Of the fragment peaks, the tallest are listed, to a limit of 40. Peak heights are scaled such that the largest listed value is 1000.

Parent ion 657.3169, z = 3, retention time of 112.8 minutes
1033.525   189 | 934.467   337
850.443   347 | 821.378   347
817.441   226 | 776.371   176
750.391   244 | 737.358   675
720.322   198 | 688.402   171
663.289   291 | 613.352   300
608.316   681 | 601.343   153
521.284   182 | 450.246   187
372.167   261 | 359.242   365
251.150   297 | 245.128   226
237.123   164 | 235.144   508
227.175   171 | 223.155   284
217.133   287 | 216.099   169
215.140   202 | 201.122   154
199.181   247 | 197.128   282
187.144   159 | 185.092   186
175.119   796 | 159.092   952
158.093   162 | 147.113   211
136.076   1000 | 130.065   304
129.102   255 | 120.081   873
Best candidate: FSHYQIESQIESAFQR
Est. probability: 99%
Runners-up: none close
PTMs: none | Mass error: -2.1 ppm | Backbone bonds with an ion: 9 of 15 | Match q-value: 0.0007 | Protein's organism: Proteus mirabilis | Observed mass: 1968.929 Da | Cleavage: one end was not made by the enzyme | Order not shown by the fragments: F1-H3, Y4-Q5, E7-Q9, F14-Q15
Peak annotations: 120.081 [imm F] | 136.076 [imm Y] | 158.093 [y1-NH3] | 175.119 [y1] | 216.099 [int SQ] | 372.167 [b3] | 450.246 [y3] | 521.284 [y4] | 608.316 [y5] | 663.289 [b5] | 737.358 [y6] | 776.371 [b6] | 850.443 [y7]

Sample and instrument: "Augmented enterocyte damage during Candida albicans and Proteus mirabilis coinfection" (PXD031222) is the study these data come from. Species in the dataset: Candida albicans and Proteus mirabilis HI4320. The sample: strain: HI4320; medium: KBM cell culture medium; treatment: none (unconditioned medium); time: 5 h. Digestion protease: trypsin. Note that the instrument was Q Exactive HF.